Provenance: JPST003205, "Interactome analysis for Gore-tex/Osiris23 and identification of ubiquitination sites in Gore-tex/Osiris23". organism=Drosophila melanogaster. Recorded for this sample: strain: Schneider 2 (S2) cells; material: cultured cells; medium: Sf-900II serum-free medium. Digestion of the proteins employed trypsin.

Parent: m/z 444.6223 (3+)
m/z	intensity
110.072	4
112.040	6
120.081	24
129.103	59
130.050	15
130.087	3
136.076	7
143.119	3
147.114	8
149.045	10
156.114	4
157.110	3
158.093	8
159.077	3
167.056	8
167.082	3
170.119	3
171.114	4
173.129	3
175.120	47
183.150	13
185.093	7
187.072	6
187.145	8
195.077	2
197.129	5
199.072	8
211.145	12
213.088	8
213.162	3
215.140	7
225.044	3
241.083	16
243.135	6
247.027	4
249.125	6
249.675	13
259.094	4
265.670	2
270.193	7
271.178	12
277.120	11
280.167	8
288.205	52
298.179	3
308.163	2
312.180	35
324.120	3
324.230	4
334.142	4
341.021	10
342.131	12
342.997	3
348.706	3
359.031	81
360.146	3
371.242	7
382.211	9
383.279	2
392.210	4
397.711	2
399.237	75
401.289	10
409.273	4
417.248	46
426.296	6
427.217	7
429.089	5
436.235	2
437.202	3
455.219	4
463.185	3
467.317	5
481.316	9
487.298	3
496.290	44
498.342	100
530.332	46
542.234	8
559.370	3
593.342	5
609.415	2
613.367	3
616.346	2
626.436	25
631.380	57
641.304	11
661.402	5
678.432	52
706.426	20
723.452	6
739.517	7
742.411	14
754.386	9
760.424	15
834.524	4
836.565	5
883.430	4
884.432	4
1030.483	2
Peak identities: 175.120 is y1 | 288.205 is y2 | 401.289 is y3 | 498.342 is y4 | 249.675 is y4++ | 626.436 is y5 | 739.517 is y6 | 467.317 is y8++ | 270.193 is b2 | 399.237 is b3 | 496.290 is b4 | 593.342 is b5 | 706.426 is b6 | 834.524 is b7 | 157.110 is y1-H2O | 158.093 is y1-NH3 | 271.178 is y2-NH3 | 383.279 is y3-H2O | 481.316 is y4-NH3 | 609.415 is y5-NH3 | 382.211 is b3-NH3 | 371.242 is a3 | 678.432 is a6 | 324.230 is internal PLL
Possible peptides: {"RLEPPIKPLLR": "very strong"}
Modifications: none | Elemental formula: C62H110N18O14 | Calculated mass: 1330.8449 Da | Error: +0.1 ppm | Intensity explained: 41% | Cleavages seen: 9 of 10 | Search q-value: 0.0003 | Protein's organism: Drosophila melanogaster | Observed mass: 1330.845 Da | Order not shown by the fragments: R1-L2